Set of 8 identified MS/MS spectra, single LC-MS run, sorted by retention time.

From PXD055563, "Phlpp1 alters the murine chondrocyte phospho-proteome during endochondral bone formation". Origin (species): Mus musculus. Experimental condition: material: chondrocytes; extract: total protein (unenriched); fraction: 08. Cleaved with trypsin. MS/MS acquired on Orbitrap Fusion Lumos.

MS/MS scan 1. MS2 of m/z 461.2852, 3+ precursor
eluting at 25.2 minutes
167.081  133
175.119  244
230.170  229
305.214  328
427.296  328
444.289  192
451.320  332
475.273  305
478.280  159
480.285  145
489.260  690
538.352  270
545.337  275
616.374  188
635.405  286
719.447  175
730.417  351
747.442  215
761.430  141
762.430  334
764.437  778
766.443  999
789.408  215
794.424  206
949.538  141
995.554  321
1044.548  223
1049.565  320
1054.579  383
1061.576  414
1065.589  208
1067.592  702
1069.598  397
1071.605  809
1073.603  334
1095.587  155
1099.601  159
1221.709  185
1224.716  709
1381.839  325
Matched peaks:
- 451.320: y(1)
- 538.352: y(2)
- 635.405: y(3)
- 747.442: b(4)
- 545.337: b(2)-NH3
- 616.374: b(3)-NH3
- 730.417: b(4)-NH3
- 719.447: a(4)
- 1381.839: precursor
- 305.214: whole tag
Rank 1: [TMTpro]-RTANPSK[TMTpro]
Probability: 90%
Share of listed intensity explained: 21%

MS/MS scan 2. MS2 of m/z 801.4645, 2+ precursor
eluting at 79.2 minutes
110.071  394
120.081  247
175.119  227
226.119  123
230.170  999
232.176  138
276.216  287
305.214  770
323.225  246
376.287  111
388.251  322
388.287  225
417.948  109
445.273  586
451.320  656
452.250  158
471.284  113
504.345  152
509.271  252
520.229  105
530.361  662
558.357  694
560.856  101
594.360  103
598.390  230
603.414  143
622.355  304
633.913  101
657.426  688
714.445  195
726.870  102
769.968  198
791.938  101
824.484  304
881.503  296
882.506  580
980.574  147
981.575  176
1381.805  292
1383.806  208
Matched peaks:
- 451.320: y(1)
- 598.390: y(2)
- 824.484: y(4)
- 881.503: y(5)
- 980.574: y(6)
- 452.250: b(1)
- 509.271: b(2)
- 622.355: b(3)
- 445.273: b(2)-CH4SO
- 558.357: b(3)-CH4SO
- 657.426: b(4)-CH4SO
- 714.445: b(5)-CH4SO
- 594.360: a(3)
- 120.081: Imm-F
- 305.214: whole tag
- 981.575: y(6) isotope
Rank 1: [TMTpro]-M[Oxidation]GIVGPEFK[TMTpro]
Probability: 99%
Share of listed intensity explained: 49%

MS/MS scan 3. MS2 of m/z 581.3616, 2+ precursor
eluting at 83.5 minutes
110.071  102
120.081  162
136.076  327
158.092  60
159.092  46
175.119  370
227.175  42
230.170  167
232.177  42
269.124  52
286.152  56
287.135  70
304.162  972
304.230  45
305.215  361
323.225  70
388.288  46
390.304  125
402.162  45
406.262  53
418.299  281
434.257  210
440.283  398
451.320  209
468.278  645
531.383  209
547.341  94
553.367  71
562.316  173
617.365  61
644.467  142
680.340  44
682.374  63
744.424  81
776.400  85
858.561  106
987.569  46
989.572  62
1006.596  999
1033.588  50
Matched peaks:
- 175.119: y(1)
- 304.162: y(2)
- 744.424: y(6)
- 418.299: b(1)
- 531.383: b(2)
- 644.467: b(3)
- 858.561: b(5)
- 158.092: y(1)-NH3
- 286.152: y(2)-H2O
- 287.135: y(2)-NH3
- 402.162: y(3)-NH3
- 390.304: a(1)
- 305.215: whole tag
Rank 1: [TMTpro]-ILLVDER
Probability: 99%
Share of listed intensity explained: 40%

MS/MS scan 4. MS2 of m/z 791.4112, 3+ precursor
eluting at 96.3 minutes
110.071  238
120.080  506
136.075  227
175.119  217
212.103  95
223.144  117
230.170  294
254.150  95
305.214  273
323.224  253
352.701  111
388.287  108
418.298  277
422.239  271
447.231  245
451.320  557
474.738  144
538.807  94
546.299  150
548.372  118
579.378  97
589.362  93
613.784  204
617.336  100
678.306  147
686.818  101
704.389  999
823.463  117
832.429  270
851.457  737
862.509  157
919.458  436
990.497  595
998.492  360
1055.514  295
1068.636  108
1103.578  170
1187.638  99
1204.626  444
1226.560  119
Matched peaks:
- 175.119: y(1)
- 447.231: y(4)
- 546.299: y(5)
- 617.336: y(6)
- 832.429: y(8)
- 919.458: y(9)
- 990.497: y(10)
- 1103.578: y(11)
- 1204.626: y(12)
- 418.298: b(1)
- 589.362: b(3)
- 704.389: b(4)
- 851.457: b(5)
- 998.492: b(6)
- 1055.514: b(7)
- 823.463: a(5)
- 120.080: Imm-F
- 305.214: whole tag
Rank 1: [TMTpro]-LGNDFM[Oxidation]GITLASSQAVSNAR
Probability: 99%
Share of listed intensity explained: 63%

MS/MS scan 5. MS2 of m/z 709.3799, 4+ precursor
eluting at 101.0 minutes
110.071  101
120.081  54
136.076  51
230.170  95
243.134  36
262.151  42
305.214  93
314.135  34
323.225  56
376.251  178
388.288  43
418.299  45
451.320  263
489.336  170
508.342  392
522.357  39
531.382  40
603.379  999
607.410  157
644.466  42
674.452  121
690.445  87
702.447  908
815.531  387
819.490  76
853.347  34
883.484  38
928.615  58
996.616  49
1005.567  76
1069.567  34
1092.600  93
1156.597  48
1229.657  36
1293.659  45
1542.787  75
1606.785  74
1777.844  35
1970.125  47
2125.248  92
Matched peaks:
- 451.320: y(1)
- 508.342: y(2)
- 607.410: y(3)
- 883.484: y(5)
- 1069.567: y(6)
- 1156.597: y(7)
- 1293.659: y(8)
- 1606.785: y(11)
- 1777.844: y(13)
- 376.251: b(1)
- 489.336: b(2)
- 603.379: b(3)
- 702.447: b(4)
- 815.531: b(5)
- 928.615: b(6)
- 690.445: y(4)-CH4SO
- 819.490: y(5)-CH4SO
- 1005.567: y(6)-CH4SO
- 1092.600: y(7)-CH4SO
- 1229.657: y(8)-CH4SO
- 1542.787: y(11)-CH4SO
- 674.452: a(4)
- 243.134: int LE
- 314.135: int PDT
- 110.071: Imm-H
- 305.214: whole tag
Rank 1: [TMTpro]-AINVLLEGNPDTHSWEM[Oxidation]VGK[TMTpro]
Probability: 99%
Share of listed intensity explained: 86%

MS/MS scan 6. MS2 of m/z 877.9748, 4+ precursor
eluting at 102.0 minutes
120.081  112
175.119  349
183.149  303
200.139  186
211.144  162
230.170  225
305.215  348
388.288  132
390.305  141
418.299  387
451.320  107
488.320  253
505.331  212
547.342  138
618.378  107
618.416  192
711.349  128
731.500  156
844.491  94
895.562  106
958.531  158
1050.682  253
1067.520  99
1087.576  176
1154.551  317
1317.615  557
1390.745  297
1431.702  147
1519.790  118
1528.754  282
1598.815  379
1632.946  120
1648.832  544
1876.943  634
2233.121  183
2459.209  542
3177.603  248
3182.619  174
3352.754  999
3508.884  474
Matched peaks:
- 175.119: y(1)
- 488.320: y(4)
- 844.491: y(7)
- 958.531: y(8)
- 1087.576: y(9)
- 1390.745: y(11)
- 1519.790: y(12)
- 1648.832: y(13)
- 1876.943: y(15)
- 2233.121: y(18)
- 2459.209: y(20)
- 418.299: b(1)
- 547.342: b(2)
- 618.378: b(3)
- 1050.682: b(4)
- 1632.946: b(9)
- 390.305: a(1)
- 3508.884: precursor
- 120.081: Imm-F
- 305.215: whole tag
Rank 1: [TMTpro]-LEAK[TMTpro]PELQDLDEEFRENNIEIVTR
Probability: 99%
Share of listed intensity explained: 52%

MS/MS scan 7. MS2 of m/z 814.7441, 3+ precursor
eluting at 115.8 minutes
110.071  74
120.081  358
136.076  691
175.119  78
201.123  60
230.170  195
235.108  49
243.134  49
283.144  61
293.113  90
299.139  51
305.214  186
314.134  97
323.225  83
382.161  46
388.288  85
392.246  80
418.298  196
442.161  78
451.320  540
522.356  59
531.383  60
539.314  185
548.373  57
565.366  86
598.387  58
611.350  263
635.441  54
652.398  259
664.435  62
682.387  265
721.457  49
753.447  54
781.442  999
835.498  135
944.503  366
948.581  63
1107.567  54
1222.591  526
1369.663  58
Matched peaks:
- 451.320: y(1)
- 611.350: y(2)
- 682.387: y(3)
- 392.246: b(1)
- 539.314: b(2)
- 652.398: b(3)
- 781.442: b(4)
- 944.503: b(5)
- 1107.567: b(6)
- 1222.591: b(7)
- 1369.663: b(8)
- 753.447: a(4)
- 243.134: int LE
- 293.113: int EY
- 442.161: int YYD
- 120.081: Imm-F
- 136.076: Imm-Y
- 305.214: whole tag
Rank 1: [TMTpro]-SFLEYYDFYEVAC[Carbamidomethyl]K[TMTpro]
Probability: 99%
Share of listed intensity explained: 74%

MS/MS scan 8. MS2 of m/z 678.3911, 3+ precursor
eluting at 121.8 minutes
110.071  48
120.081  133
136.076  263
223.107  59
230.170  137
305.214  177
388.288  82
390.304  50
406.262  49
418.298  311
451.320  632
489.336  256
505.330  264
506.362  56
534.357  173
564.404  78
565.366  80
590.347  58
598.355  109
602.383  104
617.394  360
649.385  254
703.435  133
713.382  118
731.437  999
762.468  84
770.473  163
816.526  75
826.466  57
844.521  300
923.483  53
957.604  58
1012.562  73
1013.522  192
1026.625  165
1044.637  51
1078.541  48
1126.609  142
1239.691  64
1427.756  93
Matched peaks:
- 451.320: y(1)
- 598.355: y(2)
- 713.382: y(3)
- 826.466: y(4)
- 418.298: b(1)
- 489.336: b(2)
- 617.394: b(3)
- 731.437: b(4)
- 844.521: b(5)
- 957.604: b(6)
- 1044.637: b(7)
- 534.357: y(2)-CH4SO
- 649.385: y(3)-CH4SO
- 762.468: y(4)-CH4SO
- 1012.562: y(6)-CH4SO
- 1026.625: b(7)-H2O
- 390.304: a(1)
- 816.526: a(5)
- 136.076: Imm-Y
- 305.214: whole tag
Rank 1: [TMTpro]-LAQNILSYLDM[Oxidation]K[TMTpro]
Probability: 99%
Share of listed intensity explained: 69%